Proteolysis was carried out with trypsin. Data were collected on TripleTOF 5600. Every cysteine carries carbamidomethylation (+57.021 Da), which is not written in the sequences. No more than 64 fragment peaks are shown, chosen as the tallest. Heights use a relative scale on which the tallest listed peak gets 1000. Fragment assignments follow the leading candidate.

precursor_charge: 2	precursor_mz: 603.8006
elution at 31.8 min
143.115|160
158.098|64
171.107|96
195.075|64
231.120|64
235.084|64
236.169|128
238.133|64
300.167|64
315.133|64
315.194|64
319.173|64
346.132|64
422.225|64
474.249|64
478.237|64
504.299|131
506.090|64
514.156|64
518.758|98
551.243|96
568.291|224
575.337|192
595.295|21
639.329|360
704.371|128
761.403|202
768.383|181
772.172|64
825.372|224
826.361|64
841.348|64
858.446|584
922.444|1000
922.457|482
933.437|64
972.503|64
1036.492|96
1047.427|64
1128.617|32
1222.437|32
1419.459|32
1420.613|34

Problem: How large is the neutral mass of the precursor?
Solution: 1205.587 Da, where the mass equals 2 times (m/z − 1.00728).

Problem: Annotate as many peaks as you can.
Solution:
y4: 568.291
y5: 639.329
y6: 768.383
y8: 922.444
y9: 1036.492
y9 2+: 518.758
y6-CH4SO: 704.371
y8-CH4SO: 858.446
b6-NH3: 551.243
parent-NH3 2+: 595.295

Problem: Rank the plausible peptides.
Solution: GLNPGEAFM(ox)VR
ID confidence: secure, 99%

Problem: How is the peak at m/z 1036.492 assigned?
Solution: The ion at m/z 1036.492 is y9, corresponding to the last 9 residues (NPGEAFMVR), charge 1+.

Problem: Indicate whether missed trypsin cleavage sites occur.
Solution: None were missed.